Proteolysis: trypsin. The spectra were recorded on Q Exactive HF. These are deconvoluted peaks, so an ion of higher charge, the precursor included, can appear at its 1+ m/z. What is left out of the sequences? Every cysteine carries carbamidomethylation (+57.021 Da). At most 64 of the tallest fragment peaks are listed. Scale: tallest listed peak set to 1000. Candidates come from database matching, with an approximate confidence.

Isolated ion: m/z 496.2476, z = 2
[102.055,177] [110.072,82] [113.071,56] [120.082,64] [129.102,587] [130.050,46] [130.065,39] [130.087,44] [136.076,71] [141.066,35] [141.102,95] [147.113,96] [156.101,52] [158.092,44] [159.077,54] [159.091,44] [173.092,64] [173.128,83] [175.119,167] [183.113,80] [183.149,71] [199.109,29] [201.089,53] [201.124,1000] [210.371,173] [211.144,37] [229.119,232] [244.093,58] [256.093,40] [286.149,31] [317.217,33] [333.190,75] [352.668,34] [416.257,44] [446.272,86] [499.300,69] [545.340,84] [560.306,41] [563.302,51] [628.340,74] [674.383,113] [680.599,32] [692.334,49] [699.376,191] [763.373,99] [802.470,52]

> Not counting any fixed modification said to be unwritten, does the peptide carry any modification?
Yes, specifically oxidation on M5.

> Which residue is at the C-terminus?
R (arginine).

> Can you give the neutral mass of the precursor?
From (m/z − 1.00728) × 2 we get 990.481 Da.

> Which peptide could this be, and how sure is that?
DLAEM[Oxidation]IQR (99%)

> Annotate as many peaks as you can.
102.055	immonium E
158.092	y1-NH3
175.119	y1
201.124	a2
229.119	b2
286.149	y2-NH3
416.257	y3
499.300	y4-CH4SO
563.302	y4
628.340	y5-CH4SO
692.334	y5
699.376	y6-CH4SO
763.373	y6